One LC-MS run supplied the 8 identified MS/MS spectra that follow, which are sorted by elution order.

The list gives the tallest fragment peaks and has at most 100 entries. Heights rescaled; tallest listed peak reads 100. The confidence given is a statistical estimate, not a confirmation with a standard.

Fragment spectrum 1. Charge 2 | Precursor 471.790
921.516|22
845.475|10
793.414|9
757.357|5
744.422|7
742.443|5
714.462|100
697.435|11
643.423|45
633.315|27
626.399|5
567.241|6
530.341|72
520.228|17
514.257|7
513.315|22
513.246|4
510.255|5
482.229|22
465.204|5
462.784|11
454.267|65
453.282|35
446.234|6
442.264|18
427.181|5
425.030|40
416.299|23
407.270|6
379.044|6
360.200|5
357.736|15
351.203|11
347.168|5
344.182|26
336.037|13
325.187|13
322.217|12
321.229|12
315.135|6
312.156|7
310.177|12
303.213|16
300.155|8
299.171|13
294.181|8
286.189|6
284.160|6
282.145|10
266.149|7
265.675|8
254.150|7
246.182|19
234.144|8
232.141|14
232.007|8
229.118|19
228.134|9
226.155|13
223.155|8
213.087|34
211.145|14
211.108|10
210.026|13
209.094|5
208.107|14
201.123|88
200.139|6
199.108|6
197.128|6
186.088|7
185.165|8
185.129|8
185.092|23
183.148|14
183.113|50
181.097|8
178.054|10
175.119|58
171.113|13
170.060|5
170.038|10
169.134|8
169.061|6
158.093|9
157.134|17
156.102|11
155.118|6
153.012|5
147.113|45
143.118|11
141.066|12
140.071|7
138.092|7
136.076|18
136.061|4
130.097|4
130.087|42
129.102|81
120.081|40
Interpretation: EVALNIKR
Est. probability: 99%
Mods: none
Monoisotopic mass: 941.5658 Da
Intensity explained: 34%
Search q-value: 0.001
Fragment matches: y6+ 714.46; a2+ 201.12; y4+ 530.34; y1+ 175.12; y5+ 643.42; y3+ 416.30; y4-NH3+ 513.32; b2+ 229.12; y2+ 303.21; y6++ 357.74; int(ALN) 299.17; y5++ 322.22; y6-NH3+ 697.44; p-H2O++ 462.78; b2-H2O+ 211.11; b3-H2O+ 282.15; y1-NH3+ 158.09; b3+ 300.16; y4++ 265.68; y2-NH3+ 286.19; y7++ 407.27; y5-NH3+ 626.40; b5-NH3+ 510.26

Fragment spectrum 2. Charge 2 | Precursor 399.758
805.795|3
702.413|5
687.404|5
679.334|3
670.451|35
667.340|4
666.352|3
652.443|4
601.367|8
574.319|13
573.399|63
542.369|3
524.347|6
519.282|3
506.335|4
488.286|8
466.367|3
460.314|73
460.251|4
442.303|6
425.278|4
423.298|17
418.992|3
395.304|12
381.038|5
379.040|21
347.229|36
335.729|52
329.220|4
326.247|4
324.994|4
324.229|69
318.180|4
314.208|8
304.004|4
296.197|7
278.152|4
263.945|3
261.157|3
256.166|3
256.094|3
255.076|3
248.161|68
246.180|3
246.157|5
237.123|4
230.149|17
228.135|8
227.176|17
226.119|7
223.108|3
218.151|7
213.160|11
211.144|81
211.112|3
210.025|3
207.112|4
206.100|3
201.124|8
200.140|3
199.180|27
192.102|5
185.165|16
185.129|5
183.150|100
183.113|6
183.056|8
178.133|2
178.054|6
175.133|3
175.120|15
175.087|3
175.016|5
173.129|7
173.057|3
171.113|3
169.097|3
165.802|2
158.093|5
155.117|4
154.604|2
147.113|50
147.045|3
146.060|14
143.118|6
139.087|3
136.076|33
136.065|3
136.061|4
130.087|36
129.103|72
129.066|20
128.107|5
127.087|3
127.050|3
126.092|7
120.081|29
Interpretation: GAPLLVTK
Est. probability: 99%
Mods: none
Monoisotopic mass: 797.5011 Da
Intensity explained: 50%
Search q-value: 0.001
Fragment matches: y4+ 460.31; y1-H2O+ 129.10; int(PLL) 324.23; y2+ 248.16; y5+ 573.40; y6++ 335.73; y1+ 147.11; y1-NH3+ 130.09; y3+ 347.23; y6+ 670.45; b2+ 129.07; y2-H2O+ 230.15; int(PLLV) 423.30; int(LVT) 314.21; b3+ 226.12; int(LVT-H2O) 296.20; int(PLLVT) 524.35; y4-H2O+ 442.30; int(LLV) 326.25; y6-H2O+ 652.44; y3-H2O+ 329.22

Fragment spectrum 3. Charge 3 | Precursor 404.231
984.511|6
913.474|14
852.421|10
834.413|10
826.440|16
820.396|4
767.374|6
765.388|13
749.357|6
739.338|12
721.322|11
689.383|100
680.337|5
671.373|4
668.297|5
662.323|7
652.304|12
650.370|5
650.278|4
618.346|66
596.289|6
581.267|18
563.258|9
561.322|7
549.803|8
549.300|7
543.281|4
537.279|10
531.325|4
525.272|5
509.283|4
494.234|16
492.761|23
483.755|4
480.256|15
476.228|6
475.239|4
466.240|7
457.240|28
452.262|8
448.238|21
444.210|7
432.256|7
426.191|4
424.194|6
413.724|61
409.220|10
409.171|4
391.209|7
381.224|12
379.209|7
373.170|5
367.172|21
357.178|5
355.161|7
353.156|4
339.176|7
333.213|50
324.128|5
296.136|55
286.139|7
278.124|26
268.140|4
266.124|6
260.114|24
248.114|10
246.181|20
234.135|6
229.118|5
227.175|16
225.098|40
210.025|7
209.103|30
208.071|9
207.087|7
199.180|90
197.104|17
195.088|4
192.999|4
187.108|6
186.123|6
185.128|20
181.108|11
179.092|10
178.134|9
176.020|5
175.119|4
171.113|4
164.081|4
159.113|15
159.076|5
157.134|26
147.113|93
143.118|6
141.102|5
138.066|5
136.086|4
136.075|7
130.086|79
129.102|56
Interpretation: ILASHAGLDSVK
Est. probability: 99%
Mods: none
Monoisotopic mass: 1209.6717 Da
Intensity explained: 73%
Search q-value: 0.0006
Fragment matches: y7+ 689.38; y1+ 147.11; a2+ 199.18; y1-NH3+ 130.09; y6+ 618.35; y8++ 413.72; y1-H2O+ 129.10; int(ASH) 296.14; y3+ 333.21; int(SH) 225.10; int(HA) 209.10; y9++ 457.24; int(LA-CO) 157.13; int(ASH-H2O) 278.12; y10++ 492.76; int(ASHA) 367.17; y4+ 448.24; int(LA) 185.13; y2+ 246.18; int(SH-CO) 197.10; b2+ 227.18; y8+ 826.44; int(SV-CO) 159.11; y9+ 913.47; int(HA-CO) 181.11; int(LASH) 409.22; y11++ M+1 549.80; int(SH-H2O) 207.09; y11++ 549.30; int(GLD) 286.14; y5+ 561.32; int(HAGL) 379.21; int(HAG) 266.12; y10+ 984.51; int(SV) 187.11; int(GL-CO) 143.12; int(AGLD) 357.18; int(LD) 229.12; int(GLDS) 373.17; int(AS) 159.08; y7-H2O+ 671.37; int(SHAG) 353.16; y10-H2O++ 483.76; int(GL) 171.11

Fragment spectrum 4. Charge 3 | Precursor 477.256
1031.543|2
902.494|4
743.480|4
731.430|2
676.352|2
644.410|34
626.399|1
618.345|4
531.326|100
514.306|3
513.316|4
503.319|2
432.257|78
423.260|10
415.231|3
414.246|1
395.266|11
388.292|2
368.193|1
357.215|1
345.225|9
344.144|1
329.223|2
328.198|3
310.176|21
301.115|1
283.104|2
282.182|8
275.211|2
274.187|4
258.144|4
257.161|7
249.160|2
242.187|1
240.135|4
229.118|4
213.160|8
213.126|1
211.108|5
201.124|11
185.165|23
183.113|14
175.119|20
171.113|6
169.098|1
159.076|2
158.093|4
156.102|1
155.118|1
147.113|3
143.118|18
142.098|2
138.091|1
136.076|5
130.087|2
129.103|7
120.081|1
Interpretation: AVEVEGNIDDLKK
Est. probability: 90%
Mods: none
Monoisotopic mass: 1428.7460 Da
Intensity explained: 11%
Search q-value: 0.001
Fragment matches: a2+ 143.12; y1-H2O+ 129.10; b2+ 171.11; y5+ 618.35; y8+ 902.49; y1+ 147.11; y9+ 1031.54; y1-NH3+ 130.09; y3+ 388.29; y4+ 503.32; y6+ 731.43; y2+ 275.21; y6-H2O++ 357.22

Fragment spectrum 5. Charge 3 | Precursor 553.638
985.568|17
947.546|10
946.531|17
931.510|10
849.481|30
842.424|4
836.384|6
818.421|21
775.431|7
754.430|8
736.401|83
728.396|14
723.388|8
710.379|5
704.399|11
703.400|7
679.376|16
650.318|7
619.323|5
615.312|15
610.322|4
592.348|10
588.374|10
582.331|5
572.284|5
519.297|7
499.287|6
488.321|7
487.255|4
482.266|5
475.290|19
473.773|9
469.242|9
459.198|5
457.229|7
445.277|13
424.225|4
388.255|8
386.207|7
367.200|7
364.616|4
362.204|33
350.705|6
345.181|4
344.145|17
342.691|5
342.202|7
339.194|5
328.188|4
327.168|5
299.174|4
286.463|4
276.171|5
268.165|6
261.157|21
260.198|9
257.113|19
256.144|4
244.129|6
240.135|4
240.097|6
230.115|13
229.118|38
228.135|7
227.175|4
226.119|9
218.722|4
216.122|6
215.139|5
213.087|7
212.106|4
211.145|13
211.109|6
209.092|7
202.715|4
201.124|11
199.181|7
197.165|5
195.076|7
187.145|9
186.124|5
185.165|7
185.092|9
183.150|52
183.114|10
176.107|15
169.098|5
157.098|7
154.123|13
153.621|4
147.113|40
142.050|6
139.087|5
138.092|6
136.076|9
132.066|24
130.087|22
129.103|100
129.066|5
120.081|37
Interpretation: TQKEQILDDLITNK
Est. probability: 99%
Mods: none
Monoisotopic mass: 1657.8887 Da
Intensity explained: 35%
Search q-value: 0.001
Fragment matches: y1-H2O+ 129.10; y1+ 147.11; y3+ 362.20; y1-NH3+ 130.09; y2+ 261.16; y7+ 818.42; y4+ 475.29; int(LDD) 344.15; b5+ 615.31; b6+ 728.40; b2+ 230.12; y5+ 588.37; y8+ 931.51; b4-H2O+ 469.24; y6+ 703.40; int(ILD) 342.20; int(QKE) 386.21; int(ILDD) 457.23; b2-NH3+ 213.09; b4++ 244.13; int(KEQI) 499.29; b6-H2O+ 710.38; b4+ 487.26; y3-NH3+ 345.18; b2-H2O+ 212.11

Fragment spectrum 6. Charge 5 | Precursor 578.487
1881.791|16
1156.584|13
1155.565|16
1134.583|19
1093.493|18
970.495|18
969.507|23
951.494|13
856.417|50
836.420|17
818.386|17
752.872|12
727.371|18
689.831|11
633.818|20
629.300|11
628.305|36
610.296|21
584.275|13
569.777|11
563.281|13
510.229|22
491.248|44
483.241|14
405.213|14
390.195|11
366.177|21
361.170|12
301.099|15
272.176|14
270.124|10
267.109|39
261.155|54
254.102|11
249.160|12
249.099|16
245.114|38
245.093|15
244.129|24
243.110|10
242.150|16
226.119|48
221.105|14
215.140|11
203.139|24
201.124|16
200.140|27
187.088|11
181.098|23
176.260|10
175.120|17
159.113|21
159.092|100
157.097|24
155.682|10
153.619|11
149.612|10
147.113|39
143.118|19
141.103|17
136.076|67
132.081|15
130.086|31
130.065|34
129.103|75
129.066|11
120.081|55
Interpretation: VGSVEHPM[Oxidation]LPEHYIQWIEVHTENK
Est. probability: 90%
Mods: oxidation on M8
Monoisotopic mass: 2887.3963 Da
Intensity explained: 53%
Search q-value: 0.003
Fragment matches: immonium W 159.09; a2+ 129.10; immonium Y 136.08; y2+ 261.16; y7+ 856.42; b3-H2O+ 226.12; y4+ 491.25; y1+ 147.11; int(EH) 267.11; y5+ 628.31; y1-NH3+ 130.09; b3+ 244.13; b2+ 157.10; y8+ 969.51; y5-H2O+ 610.30; int(VEH) 366.18; y6+ 727.37; int(IQ) 242.15; int(EH-H2O) 249.10; int(YIQ) 405.21; int(PM[Oxidation]LPE) 584.28; y8-H2O+ 951.49; y9-NH3++ 569.78; y3-NH3++ 187.09; y3+ 390.20

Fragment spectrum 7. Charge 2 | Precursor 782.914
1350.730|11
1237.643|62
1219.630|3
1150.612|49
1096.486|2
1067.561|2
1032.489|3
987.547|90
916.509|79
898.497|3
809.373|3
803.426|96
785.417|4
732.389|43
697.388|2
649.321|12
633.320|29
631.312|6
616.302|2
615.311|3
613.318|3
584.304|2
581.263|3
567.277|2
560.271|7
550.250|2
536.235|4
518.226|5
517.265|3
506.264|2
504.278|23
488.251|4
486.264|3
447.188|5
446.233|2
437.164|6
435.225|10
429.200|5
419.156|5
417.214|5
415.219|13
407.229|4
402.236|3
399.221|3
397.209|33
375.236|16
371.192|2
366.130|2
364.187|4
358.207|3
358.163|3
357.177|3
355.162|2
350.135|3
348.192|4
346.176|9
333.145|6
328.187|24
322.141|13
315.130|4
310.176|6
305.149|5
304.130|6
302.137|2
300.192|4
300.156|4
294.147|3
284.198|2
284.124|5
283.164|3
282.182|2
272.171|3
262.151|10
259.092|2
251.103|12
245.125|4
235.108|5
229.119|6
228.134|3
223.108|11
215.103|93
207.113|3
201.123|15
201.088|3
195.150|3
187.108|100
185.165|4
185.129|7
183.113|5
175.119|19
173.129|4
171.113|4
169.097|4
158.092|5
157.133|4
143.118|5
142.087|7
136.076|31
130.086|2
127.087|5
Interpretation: DVLSYAIAVEELSR
Est. probability: 99%
Mods: none
Monoisotopic mass: 1563.8144 Da
Intensity explained: 87%
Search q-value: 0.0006
Fragment matches: a2+ 187.11; y7+ 803.43; b2+ 215.10; y9+ 987.55; y8+ 916.51; y11+ 1237.64; y10+ 1150.61; y6+ 732.39; b4-H2O+ 397.21; immonium Y 136.08; y5+ 633.32; b3+ 328.19; y4+ 504.28; y1+ 175.12; y3+ 375.24; int(LS) 201.12; b4+ 415.22; int(SYA) 322.14; int(SY) 251.10; b6+ 649.32; y12+ 1350.73; int(SY-CO) 223.11; y2+ 262.15; int(LSYA) 435.23; int(LSY-H2O) 346.18; b5-H2O+ 560.27; int(AI) 185.13; b6-H2O+ 631.31; int(SYA-H2O) 304.13; int(VE) 229.12; b3-H2O+ 310.18; int(AVEE) 429.20; y1-NH3+ 158.09; int(YA) 235.11; int(AV-CO) 143.12; int(LS-H2O) 183.11; int(LSY) 364.19; int(LS-CO) 173.13; y2-NH3+ 245.13; int(AVE) 300.16; int(AI-CO) 157.13; y7-H2O+ 785.42; a3+ 300.19; int(AV) 171.11; int(YAI) 348.19; int(YA-CO) 207.11; int(VEE) 358.16; y11-H2O+ 1219.63; y5-H2O+ 615.31; y8-H2O+ 898.50; y4-H2O+ 486.26; y3-NH3+ 358.21; int(IAV) 284.20; int(EE) 259.09

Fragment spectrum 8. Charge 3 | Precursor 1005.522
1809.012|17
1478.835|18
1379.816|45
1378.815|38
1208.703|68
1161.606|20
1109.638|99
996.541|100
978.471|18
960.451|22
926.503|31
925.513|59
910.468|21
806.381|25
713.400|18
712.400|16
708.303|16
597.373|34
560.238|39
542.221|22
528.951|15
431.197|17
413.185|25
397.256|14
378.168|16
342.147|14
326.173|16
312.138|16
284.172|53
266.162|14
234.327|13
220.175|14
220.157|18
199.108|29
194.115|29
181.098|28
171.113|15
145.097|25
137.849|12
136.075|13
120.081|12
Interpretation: TAPTMTEFVGTAGGDTVGLVIANVDSLLHK
Est. probability: 90%
Mods: none
Monoisotopic mass: 3013.5430 Da
Intensity explained: 67%
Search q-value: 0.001
Fragment matches: y9+ 996.54; y10+ 1109.64; y11+ 1208.70; y8+ 925.51; y2+ 284.17; y13+ M+1 1379.82; int(PTMTE) 560.24; y13+ 1378.82; y5+ 597.37; int(PT) 199.11; int(PT-H2O) 181.10; a2+ 145.10; b9-H2O+ 960.45; b9+ 978.47; int(PTMT) 431.20; int(TEF) 378.17; y6+ 712.40; int(GL) 171.11; y2-H2O+ 266.16; y3+ 397.26; immonium F 120.08

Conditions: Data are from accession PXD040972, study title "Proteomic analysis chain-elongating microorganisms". The sample: organism: Clostridium kluyveri-dominated enrichment culture; material: cell pellet; medium: mineral medium. Digestion: trypsin. Spectra from Q Exactive, fragmentation method HCD.